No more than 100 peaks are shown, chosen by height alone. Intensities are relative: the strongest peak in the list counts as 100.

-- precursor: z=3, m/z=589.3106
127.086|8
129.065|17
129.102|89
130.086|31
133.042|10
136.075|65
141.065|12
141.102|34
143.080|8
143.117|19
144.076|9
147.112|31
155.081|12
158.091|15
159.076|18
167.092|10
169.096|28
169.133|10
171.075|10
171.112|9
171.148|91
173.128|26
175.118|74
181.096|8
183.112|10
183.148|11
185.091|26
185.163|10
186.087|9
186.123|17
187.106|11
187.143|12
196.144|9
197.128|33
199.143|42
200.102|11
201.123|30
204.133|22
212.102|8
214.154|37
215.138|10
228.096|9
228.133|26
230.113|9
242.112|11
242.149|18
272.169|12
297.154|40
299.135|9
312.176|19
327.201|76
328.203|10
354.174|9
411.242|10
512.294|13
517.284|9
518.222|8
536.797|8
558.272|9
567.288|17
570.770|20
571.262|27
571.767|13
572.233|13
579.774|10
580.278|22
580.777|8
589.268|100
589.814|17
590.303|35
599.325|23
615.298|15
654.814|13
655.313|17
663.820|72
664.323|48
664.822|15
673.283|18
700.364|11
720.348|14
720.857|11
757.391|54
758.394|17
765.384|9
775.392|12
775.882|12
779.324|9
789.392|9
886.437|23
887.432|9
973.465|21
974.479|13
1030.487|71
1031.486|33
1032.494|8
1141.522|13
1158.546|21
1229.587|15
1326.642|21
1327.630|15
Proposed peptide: VVQLPAQGSEGTSTVHR (confidence 99%)
Theoretical neutral mass: 1764.9119 Da
Bonds covered: 15 of 16
Protein's organism: Phaeodactylum tricornutum
Neutral mass: 1764.910 Da
Stretches of unproven order: none
Annotated peaks: int. GT-18 = 141.07; int. PA-28 = 141.10; y1-17 = 158.09; int. GT = 159.08; int. PA = 169.10; a2 = 171.15; int. TV-28 = 173.13; y1 = 175.12; int. TV-18 = 183.11; int. QG = 186.09; b2 = 199.14; int. AQ = 200.10; int. TV = 201.12; int. QL-28 = 214.15; int. VQ = 228.13; int. QL = 242.15; int. PAQ = 297.15; y2 = 312.18; b3 = 327.20; b3 isotope = 328.20; int. PAQG = 354.17; y3 = 411.24; y4 = 512.29; y11-18^2 = 570.77; y11-17^2 = 571.26; y11-17^2 isotope = 571.77; y11^2 = 579.77; y5 = 599.33; y12^2 = 615.30; y13-18^2 = 654.81; y13-17^2 = 655.31; y13^2 = 663.82; y13^2 isotope = 664.32; y13^2 2nd isotope = 664.82; y6 = 700.36; y7 = 757.39; y7 isotope = 758.39; y15-18^2 = 775.39; y15-17^2 = 775.88; y8 = 886.44; y9 = 973.47; y10 = 1030.49; y10 isotope = 1031.49; y10 2nd isotope = 1032.49; y11-17 = 1141.52; y11 = 1158.55; y12 = 1229.59; y13 = 1326.64

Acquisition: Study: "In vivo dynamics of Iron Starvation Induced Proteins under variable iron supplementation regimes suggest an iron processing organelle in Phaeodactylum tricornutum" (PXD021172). Origin (species): Phaeodactylum tricornutum. Sample details: material: cells. Proteins were subjected to digestion with trypsin. Acquisition was done on Q Exactive Plus.